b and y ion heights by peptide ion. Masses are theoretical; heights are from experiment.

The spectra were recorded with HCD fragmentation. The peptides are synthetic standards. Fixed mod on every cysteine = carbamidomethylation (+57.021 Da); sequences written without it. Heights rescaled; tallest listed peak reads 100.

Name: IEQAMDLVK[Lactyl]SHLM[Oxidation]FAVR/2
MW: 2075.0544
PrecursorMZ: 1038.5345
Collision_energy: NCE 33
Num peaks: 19
175.119 40 y1
243.134 56 b2
345.224 22 y3
371.193 63 b3
442.230 48 b4
492.293 18 y4
588.813 24 y9^2
639.328 30 y5
688.297 46 b6
752.403 30 y12^2
752.412 30 y6
801.381 22 b7
889.471 45 y7
976.503 84 y8
1176.619 100 y9
1275.688 52 y10
1388.772 30 y11
1503.799 41 y12
1634.839 31 y13

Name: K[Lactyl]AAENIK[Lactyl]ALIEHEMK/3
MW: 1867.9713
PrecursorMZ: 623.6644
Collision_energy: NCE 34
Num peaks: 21
147.113 28 y1
272.160 29 b2
278.153 14 y2
343.198 30 b3
393.694 6 y6^2
407.196 7 y3
450.236 18 y7^2
450.245 18 b7^2
472.240 12 b4
544.255 32 y4
586.283 31 b5
673.297 38 y5
699.367 60 b6
699.376 60 y11^2
786.381 47 y6
799.416 14 y13^2
899.466 50 y7
899.483 50 b7
970.503 100 y8
970.520 100 b8
1170.619 43 y9

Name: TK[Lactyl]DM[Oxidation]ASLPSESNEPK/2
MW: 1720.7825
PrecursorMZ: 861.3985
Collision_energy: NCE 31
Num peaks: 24
147.113 6 y1
244.166 28 y2
302.171 35 b2
417.198 21 b3
418.197 4 b7^2
444.209 5 y8^2
487.251 1 y4
510.239 3 b9^2
564.233 19 b4
574.283 7 y5
618.277 6 b11^2
635.271 11 b5
703.326 16 y6
722.303 5 b6
790.358 4 y7
810.875 2 y14^2
835.387 6 b7
887.411 100 y8
1000.495 18 y9
1087.527 20 y10
1148.514 1 b10
1158.564 8 y11
1305.599 8 y12
1420.626 7 y13

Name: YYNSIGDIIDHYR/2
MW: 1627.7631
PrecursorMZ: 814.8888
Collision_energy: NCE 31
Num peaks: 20
175.119 28 y1
327.134 34 b2
338.182 6 y2
441.177 18 b3
475.241 48 y3
494.746 1 y8^2
528.209 10 b4
551.288 5 y9^2
590.268 15 y4
641.293 1 b5
651.826 14 y11^2
703.352 20 y5
733.357 4 y12^2
813.341 1 b7
816.436 25 y6
931.463 20 y7
988.485 100 y8
1101.569 9 y9
1188.601 28 y10
1302.644 10 y11

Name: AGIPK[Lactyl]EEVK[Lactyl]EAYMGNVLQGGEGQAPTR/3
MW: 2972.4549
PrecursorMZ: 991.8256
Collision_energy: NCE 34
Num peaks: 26
175.119 16 y1
242.150 13 b3
339.203 3 b4
373.219 31 y3
444.257 27 y4
539.319 5 b5
572.315 3 y5
613.319 3 b10^2
629.337 29 y6
648.838 6 b11^2
668.361 5 b6
758.379 6 y7
797.404 6 b7
815.401 20 y8
872.422 100 y9
896.472 11 b8
1000.481 59 y10
1096.589 8 b9
1113.565 72 y11
1212.633 5 y12
1225.631 7 b10
1296.668 21 b11
1326.676 5 y13
1383.698 19 y14
1459.731 6 b12
1514.738 6 y15

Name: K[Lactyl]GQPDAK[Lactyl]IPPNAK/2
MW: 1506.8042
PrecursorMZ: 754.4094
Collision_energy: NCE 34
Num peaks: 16
147.113 6 y1
218.150 3 y2
258.145 13 b2
332.193 2 y3
386.203 25 b3
429.246 10 y4
526.298 100 y5
561.811 3 y10^2
639.382 6 y6
669.320 2 b6
839.499 2 y7
869.436 3 b7
910.536 3 y8
982.520 1 b8
1025.563 3 y9
1122.615 15 y10

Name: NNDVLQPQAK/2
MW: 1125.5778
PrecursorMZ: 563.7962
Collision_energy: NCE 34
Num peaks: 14
147.113 10 y1
218.150 9 y2
229.093 22 b2
344.120 31 b3
346.208 4 y3
443.188 7 b4
443.261 100 y4
556.273 2 b5
571.320 9 y5
684.404 33 y6
781.384 1 b7
783.472 16 y7
898.499 14 y8
1012.542 1 y9